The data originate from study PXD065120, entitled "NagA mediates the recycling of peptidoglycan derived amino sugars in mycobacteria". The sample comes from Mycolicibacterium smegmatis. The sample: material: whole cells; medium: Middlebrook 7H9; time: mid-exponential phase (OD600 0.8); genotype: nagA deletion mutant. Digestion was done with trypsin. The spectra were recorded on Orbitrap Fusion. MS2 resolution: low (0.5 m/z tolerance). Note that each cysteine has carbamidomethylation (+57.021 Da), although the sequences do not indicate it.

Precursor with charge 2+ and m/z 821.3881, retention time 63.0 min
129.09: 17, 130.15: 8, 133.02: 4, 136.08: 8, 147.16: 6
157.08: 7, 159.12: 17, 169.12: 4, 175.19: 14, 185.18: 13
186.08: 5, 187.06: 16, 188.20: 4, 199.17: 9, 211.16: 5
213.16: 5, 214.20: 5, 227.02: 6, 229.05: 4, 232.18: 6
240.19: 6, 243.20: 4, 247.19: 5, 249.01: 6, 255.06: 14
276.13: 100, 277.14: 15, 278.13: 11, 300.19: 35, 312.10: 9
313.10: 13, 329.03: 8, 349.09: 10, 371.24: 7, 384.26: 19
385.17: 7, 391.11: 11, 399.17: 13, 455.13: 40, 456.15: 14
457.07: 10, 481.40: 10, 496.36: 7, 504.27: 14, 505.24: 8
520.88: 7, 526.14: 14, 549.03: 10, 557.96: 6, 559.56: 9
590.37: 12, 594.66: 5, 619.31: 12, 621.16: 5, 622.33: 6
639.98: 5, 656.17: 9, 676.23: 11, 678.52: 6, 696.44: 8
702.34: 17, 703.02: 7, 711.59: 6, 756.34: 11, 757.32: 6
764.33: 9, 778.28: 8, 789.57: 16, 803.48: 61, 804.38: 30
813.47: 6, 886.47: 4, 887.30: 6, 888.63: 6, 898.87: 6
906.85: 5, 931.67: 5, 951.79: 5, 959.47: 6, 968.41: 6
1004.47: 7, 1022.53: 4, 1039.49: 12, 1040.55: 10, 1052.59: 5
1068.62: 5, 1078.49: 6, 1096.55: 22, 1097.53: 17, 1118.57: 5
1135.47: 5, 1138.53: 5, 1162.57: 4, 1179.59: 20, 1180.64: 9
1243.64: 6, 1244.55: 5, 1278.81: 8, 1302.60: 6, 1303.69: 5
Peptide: DALVM[Oxidation]GPWHDIDTR (prob. 99%)
Modified residues: oxidation on M5
Molecular formula: C71H108N20O23S
Theoretical neutral mass: 1640.7617 Da
Mass error: -0.0 ppm
Matched intensity: 34%
Species: Mycolicibacterium smegmatis
Neutral mass: 1640.762 Da
Order not shown by the fragments: P7-W8
Assignments: 276.13 -> y(2); 300.19 -> b(3); 1096.55 -> y(9); 1097.53 -> y(9) M+1; 187.06 -> b(2); 504.27 -> y(4); 175.19 -> y(1); 399.17 -> b(4); 1039.49 -> y(8); 619.31 -> y(5); 756.34 -> y(6); 391.11 -> y(3); 549.03 -> y(9)(2+); 1040.55 -> y(8) M+1; 764.33 -> y(13)(2+); 157.08 -> y(1)-H2O; 371.24 -> a(4); 757.32 -> y(6) M+1; 622.33 -> y(10)(2+); 1243.64 -> y(10); 1078.49 -> y(9)-H2O; 1138.53 -> b(10); 1244.55 -> y(10) M+1; 886.47 -> b(8); 169.12 -> b(2)-H2O; 1022.53 -> y(8)-NH3